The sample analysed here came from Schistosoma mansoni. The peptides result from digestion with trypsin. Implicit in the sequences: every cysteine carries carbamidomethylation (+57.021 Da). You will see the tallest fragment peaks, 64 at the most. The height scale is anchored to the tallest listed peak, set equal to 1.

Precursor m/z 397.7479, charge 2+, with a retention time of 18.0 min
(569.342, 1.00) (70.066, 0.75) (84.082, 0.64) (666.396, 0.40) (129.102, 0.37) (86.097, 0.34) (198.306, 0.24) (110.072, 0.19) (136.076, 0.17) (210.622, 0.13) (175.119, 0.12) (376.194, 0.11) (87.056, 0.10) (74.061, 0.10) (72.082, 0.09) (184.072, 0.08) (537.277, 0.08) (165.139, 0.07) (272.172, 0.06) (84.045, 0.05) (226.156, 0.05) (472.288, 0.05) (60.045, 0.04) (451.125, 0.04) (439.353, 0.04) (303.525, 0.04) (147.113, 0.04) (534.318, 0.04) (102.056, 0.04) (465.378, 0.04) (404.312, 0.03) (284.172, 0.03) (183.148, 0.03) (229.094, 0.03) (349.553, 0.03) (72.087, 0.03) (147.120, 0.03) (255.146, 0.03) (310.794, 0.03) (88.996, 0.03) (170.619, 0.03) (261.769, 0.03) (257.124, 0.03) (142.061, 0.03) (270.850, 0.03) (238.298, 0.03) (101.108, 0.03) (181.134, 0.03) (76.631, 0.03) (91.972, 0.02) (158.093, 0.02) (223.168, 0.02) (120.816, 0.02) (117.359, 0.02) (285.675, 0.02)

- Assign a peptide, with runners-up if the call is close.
  KPPTVPR (confident)

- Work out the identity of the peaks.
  {"175.12": "y1", "272.17": "y2", "472.29": "y4", "569.34": "y5", "666.40": "y6", "226.16": "b2", "158.09": "y1-NH3", "255.15": "y2-NH3", "101.11": "a1", "70.07": "immonium P", "72.08": "immonium V", "74.06": "immonium T", "84.08": "immonium K-NH3"}